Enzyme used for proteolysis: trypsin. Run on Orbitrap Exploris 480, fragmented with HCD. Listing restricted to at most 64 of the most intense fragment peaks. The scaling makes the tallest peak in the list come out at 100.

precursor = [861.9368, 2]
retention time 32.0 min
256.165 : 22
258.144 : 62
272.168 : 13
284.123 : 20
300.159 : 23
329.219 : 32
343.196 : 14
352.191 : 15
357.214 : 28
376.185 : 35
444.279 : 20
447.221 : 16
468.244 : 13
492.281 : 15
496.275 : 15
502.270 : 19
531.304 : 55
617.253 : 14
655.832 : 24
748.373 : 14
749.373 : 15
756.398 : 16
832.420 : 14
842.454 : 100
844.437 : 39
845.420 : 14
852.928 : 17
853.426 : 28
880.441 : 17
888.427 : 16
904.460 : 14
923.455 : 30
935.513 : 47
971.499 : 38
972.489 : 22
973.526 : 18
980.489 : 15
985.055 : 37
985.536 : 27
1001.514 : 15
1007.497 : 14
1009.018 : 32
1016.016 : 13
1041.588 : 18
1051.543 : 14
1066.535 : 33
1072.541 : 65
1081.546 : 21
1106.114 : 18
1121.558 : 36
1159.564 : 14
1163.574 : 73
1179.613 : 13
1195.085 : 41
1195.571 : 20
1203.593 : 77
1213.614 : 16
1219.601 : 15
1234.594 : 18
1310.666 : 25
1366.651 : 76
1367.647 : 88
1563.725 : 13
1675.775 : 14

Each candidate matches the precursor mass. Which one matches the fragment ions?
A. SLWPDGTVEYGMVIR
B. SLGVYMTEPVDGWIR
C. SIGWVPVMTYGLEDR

B

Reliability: fairly confident
Assignments: 842.454: y7, 1367.647: y11 iso1, 1203.593: y10, 1366.651: y11, 1072.541: y9, 258.144: b3, 531.304: y4, 971.499: y8, 329.219: a4, 357.214: b4, 853.426: prec-NH3^2+, 502.270: b5-H2O, 852.928: prec-H2O^2+